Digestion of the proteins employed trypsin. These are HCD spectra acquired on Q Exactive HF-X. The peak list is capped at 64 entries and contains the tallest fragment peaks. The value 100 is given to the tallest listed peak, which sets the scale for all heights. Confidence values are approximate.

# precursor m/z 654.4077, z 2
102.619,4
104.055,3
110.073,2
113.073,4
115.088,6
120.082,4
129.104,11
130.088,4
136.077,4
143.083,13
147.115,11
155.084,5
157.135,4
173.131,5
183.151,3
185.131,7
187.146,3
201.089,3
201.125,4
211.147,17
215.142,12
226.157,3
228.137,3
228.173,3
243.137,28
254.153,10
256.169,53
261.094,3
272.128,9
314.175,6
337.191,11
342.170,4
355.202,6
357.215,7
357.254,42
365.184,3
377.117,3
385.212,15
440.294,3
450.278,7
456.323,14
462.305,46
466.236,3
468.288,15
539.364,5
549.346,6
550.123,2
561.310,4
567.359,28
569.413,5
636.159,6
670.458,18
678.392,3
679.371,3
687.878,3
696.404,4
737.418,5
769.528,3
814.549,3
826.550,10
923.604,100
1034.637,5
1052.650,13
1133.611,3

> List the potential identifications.
AAIEPGVTIVPLK
Match confidence: confident, 99%
Other contenders: none

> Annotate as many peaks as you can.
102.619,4 n/a
104.055,3 n/a
110.073,2 n/a
113.073,4 n/a
115.088,6 a2
120.082,4 n/a
129.104,11 y1-H2O
130.088,4 y1-NH3
136.077,4 n/a
143.083,13 b2
147.115,11 y1
155.084,5 int PG
157.135,4 int AI-CO
173.131,5 int VT-CO
183.151,3 int PL-CO
185.131,7 int AI
187.146,3 int TI-CO
201.089,3 n/a
201.125,4 int VT
211.147,17 int PL
215.142,12 int TI
226.157,3 n/a
228.137,3 n/a
228.173,3 a3
243.137,28 int IE
254.153,10 int PGV
256.169,53 b3
261.094,3 n/a
272.128,9 n/a
314.175,6 int AIE
337.191,11 n/a
342.170,4 n/a
355.202,6 int PGVT
357.215,7 a4
357.254,42 y3
365.184,3 n/a
377.117,3 n/a
385.212,15 b4
440.294,3 n/a
450.278,7 n/a
456.323,14 y4
462.305,46 y9++
466.236,3 n/a
468.288,15 int PGVTI
539.364,5 n/a
549.346,6 n/a
550.123,2 n/a
561.310,4 n/a
567.359,28 int PGVTIV
569.413,5 y5
636.159,6 n/a
670.458,18 y6
678.392,3 n/a
679.371,3 n/a
687.878,3 n/a
696.404,4 n/a
737.418,5 n/a
769.528,3 y7
814.549,3 n/a
826.550,10 y8
923.604,100 y9
1034.637,5 y10-H2O
1052.650,13 y10
1133.611,3 n/a

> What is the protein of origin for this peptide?
SsrA-binding protein (smpB, A0AB35FXT5, Leuconostoc gelidum), residues 100 to 112; it is shared, with other genes numbering 1.

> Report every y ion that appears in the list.
y1, y3, y4, y5, y6, y7, y8, y9 and y10.

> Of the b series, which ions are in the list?
b2, b3 and b4.

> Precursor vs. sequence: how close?
From the calculated m/z, 654.4003, an error of +11.3 ppm follows.